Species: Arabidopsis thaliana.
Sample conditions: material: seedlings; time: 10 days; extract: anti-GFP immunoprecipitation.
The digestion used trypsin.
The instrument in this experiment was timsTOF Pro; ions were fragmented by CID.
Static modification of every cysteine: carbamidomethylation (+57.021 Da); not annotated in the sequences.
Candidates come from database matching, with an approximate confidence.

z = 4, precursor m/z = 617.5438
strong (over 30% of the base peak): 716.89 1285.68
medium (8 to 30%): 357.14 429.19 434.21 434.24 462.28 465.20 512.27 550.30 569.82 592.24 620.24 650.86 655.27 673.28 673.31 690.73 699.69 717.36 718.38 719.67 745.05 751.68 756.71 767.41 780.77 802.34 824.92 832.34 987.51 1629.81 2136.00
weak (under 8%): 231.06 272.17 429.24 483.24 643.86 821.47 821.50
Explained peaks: 1285.68 = y12, 1629.81 = y15-H2O, 673.28 = b8, 767.41 = y14++, 462.28 = int(KHVP), 2136.00 = y20-NH3, 434.21 = int(AFNT), 655.27 = b8-H2O, 802.34 = b9-H2O, 465.20 = int(FSET), 272.17 = y2, 821.47 = y8
Plausible peptides:
1) TVGGGDDAFNTFFSETGAGKHVPR - weak, 60%
2) something unlisted - weak, 40%
Measured neutral mass: 2466.146 Da